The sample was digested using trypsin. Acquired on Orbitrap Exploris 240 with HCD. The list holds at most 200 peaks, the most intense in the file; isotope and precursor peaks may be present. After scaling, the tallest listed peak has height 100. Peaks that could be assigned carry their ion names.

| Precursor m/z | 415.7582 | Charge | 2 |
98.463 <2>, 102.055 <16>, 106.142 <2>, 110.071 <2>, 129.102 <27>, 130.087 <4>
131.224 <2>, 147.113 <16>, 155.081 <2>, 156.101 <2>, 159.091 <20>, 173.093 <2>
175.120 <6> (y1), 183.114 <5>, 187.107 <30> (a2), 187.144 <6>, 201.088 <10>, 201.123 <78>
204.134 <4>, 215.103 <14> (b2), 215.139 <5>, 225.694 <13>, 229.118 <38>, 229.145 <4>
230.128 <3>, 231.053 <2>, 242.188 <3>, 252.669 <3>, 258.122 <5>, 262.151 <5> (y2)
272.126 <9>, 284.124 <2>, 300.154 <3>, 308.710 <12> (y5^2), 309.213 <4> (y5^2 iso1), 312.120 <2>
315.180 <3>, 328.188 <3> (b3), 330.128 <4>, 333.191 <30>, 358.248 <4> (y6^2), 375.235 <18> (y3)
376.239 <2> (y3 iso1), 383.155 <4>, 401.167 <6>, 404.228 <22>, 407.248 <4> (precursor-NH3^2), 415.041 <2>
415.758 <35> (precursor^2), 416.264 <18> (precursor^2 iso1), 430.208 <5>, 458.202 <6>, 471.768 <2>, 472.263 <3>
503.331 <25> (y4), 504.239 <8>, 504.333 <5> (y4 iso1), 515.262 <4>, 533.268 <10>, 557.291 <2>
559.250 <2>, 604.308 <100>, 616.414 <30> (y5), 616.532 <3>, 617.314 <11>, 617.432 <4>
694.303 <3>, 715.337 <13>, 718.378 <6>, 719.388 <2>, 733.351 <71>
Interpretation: DVLKISR [almost certain, 98%]
Modifications: none
Molecular formula: C36H67N11O11
Monoisotopic mass: 829.5022 Da
Share of listed intensity explained: 26%
Bonds covered: 6 of 6
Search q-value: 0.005
Neutral mass: 829.502 Da
Residues whose order the peaks leave open: none